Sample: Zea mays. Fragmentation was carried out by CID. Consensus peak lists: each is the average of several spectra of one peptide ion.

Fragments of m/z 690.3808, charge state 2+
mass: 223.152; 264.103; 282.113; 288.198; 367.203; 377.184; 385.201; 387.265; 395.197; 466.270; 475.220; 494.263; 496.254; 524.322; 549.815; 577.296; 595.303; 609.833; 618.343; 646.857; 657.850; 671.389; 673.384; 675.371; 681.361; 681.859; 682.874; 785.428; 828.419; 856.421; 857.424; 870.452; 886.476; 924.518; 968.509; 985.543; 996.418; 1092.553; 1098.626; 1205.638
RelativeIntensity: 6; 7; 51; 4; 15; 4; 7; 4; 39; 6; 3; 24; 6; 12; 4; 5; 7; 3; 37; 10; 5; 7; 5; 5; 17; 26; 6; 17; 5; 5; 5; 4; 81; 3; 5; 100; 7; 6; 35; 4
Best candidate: SGHIVTNFHVIR
Confidence in the match: 99%
Other candidates: none
Elemental formula: C62H98N20O16; Calculated mass: 1378.7470 Da; Cleavages seen: 11 of 11; Stretches of unproven order: none
Explained peaks:
b3-H2O	264.103
b3	282.113
y2	288.198
a4	367.203
b4-H2O	377.184
y3	387.265
b4	395.197
a5	466.270
b5	494.263
y4	524.322
y9(2+)	549.815
b6-H2O	577.296
b6	595.303
y10-NH3(2+)	609.833
y10(2+)	618.343
y11(2+)	646.857
y5	671.389
parent-H2O(2+)	681.361
parent-NH3(2+)	681.859
y6	785.428
a8	828.419
b8	856.421
b8 13C	857.424
y7	886.476
y8-NH3	968.509
y8	985.543
b10	1092.553
y9	1098.626
b11	1205.638